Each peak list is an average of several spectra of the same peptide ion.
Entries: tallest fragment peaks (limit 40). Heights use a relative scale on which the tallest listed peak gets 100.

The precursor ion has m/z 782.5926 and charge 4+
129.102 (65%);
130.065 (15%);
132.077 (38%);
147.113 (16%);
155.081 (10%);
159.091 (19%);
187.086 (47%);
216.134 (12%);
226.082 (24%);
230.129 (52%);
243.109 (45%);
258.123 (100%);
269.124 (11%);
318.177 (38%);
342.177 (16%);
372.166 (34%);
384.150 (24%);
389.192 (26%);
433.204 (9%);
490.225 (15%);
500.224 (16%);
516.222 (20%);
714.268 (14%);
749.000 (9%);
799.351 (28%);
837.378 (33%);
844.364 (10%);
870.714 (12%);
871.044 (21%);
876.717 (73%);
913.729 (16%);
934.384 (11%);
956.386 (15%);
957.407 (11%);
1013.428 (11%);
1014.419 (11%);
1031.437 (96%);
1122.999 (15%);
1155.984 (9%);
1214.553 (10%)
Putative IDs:
1) AWNQPGNN(+0.98)GQDRDPWGSSKPGGNSEGN(+0.98)GNK (confidence 75%)
2) AWNQPGN(+0.98)NGQDRDPWGSSKPGGNSEGN(+0.98)GNK (confidence 15%)
3) something else (confidence 10%)
From protein: Modulator of FtsH protease HflK (hflK, P0ABC7)
Protein positions: 2-31
Fragment annotation for the leading candidate: b2 258.123 | y11 1031.437 | y26^3 876.717 | y1-18 129.102 | a2 230.129 | NQ internal 243.109 | y3 318.177 | b3 372.166 | y17^2 837.378 | PGNN(+0.98) internal 384.150 | y11^2 516.222 | immonium W 159.091 | b4 500.224 | y1 147.113 | y22^2 1122.999 | y5 490.225 | SK internal 216.134 | y11-17 1014.419 | y10 934.384 | y11-18 1013.428 | y28^3 957.407 | PGN internal 269.124 | y25^3 844.364 | PG internal 155.081 | y4 433.204 | y22^3 749.000

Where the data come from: Species of origin: Escherichia coli. Fragmentation mode: HCD.